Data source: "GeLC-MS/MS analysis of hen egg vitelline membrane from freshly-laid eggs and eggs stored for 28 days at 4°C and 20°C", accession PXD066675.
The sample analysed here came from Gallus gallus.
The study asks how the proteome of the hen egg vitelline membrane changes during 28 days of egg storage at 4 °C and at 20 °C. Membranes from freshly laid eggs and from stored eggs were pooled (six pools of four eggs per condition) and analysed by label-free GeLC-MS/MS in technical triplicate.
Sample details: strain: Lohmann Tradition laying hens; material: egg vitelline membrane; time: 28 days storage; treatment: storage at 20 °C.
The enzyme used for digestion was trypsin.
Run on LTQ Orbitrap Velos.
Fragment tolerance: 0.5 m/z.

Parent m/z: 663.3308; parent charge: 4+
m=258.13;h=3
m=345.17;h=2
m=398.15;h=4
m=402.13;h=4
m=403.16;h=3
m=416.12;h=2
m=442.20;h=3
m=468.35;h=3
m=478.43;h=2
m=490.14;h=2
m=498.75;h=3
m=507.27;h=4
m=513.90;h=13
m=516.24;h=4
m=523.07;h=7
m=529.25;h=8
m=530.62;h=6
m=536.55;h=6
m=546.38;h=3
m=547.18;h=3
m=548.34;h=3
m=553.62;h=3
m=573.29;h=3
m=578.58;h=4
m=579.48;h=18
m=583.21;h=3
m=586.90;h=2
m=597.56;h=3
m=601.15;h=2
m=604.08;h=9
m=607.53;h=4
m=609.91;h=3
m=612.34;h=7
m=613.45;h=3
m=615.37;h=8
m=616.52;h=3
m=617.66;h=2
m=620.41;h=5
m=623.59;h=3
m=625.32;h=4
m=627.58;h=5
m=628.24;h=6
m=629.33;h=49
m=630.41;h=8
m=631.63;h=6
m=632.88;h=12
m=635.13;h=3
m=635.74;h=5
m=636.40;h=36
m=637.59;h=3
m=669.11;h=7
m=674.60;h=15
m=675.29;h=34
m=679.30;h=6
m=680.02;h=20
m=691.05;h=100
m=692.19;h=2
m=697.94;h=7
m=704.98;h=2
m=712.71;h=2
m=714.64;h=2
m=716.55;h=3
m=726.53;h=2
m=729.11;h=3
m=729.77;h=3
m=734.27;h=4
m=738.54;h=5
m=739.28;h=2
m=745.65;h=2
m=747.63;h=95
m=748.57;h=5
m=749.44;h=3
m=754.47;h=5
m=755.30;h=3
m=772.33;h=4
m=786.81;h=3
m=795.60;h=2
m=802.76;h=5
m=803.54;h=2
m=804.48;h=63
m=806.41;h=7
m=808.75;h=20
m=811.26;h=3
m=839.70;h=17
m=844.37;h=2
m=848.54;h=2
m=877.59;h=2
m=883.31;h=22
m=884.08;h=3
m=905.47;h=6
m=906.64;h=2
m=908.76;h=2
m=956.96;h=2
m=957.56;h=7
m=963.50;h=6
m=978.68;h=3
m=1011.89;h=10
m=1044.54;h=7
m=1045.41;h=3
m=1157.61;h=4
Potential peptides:
1. NLC(+71.04)NIPC(+57.02)SALLSSDITASVNC(+57.02)AKK - highly likely
Mods: propionamide on C3, carbamidomethylation on C7 and carbamidomethylation on C21; Theoretical neutral mass: 2649.2924 Da; Mass error: +0.6 ppm; Bonds covered: 14 of 23; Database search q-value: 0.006; From protein: Lysozyme C (LYZ, P00698); Position in protein: 92-115; Protein's organism: Gallus gallus
Matched peaks: 402.13 (b3), 516.24 (b4), 579.48 (b10²⁺), 604.08 (y11²⁺), 620.41 (y5), 629.33 (b5), 630.41 (b5+i), 691.05 (y13²⁺), 726.53 (b6), 747.63 (y14²⁺), 806.41 (y7), 808.75 (y22³⁺), 839.70 (y16²⁺), 877.59 (y8), 883.31 (y17²⁺), 1011.89 (y19²⁺), 1044.54 (b9), 1045.41 (b9+i), 1157.61 (b10)